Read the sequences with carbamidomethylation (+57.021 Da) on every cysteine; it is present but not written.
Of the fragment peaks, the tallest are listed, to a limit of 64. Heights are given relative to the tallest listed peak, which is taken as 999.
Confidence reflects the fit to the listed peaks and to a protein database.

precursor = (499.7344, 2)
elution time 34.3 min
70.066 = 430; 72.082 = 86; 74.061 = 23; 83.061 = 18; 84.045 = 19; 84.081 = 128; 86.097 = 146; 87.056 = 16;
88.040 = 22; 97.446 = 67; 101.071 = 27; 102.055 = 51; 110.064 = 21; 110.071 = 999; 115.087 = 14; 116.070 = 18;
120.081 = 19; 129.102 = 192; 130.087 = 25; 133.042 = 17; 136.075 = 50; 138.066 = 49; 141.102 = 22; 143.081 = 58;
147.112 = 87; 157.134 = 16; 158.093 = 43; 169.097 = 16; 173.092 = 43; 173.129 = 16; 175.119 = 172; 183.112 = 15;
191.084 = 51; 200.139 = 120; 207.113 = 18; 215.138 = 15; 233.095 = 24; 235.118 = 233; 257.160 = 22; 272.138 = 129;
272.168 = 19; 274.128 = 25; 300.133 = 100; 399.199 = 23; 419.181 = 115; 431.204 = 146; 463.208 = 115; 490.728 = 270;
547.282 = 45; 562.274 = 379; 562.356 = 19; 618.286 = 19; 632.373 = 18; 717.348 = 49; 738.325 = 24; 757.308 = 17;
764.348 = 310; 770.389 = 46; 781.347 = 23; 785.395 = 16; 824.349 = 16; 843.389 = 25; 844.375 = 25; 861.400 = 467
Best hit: HPW[Oxidation]VCQR
Chance of being right: 0.90
Lower-ranked matches: n/a
PTMs: oxidation on W3
Theoretical neutral mass: 997.4552 Da
Mass error: -1.0 ppm
Share of listed intensity explained: 70%
Backbone bonds with an ion: 5 of 6
Order not fixed by the main ion series: C5-Q6
Fragment matches:
  175.119 y1
  463.208 y3
  562.274 y4
  764.348 y5
  861.400 y6
  431.204 y6^2
  235.118 b2
  824.349 b6
  158.093 y1-NH3
  844.375 y6-NH3
  419.181 b3-H2O
  490.728 precursor-H2O^2
  272.138 PW[Oxidation]-CO internal
  300.133 PW[Oxidation] internal
  399.199 PW[Oxidation]V internal
  70.066 immonium P
  72.082 immonium V
  84.045 immonium Q-NH3
  101.071 immonium Q
  110.071 immonium H
  133.042 immonium C(cam)

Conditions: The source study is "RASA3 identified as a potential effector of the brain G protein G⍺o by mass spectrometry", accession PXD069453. Species sampled: Mus musculus. Whole brain lysate pretreated with GDP or GTPγS; anti-Gαo or control IgG crosslinked-bead IP; short SDS-PAGE gel plug, in-gel trypsin digestion; nanoACQUITY UPLC C18, Q Exactive Plus DDA HCD. Conditions of this sample: material: whole brain lysate immunoprecipitate; treatment: control IgG IP; extract: gel plug in-gel tryptic digest. Cleavage enzyme: trypsin. Which instrument and fragmentation? Q Exactive Plus and HCD.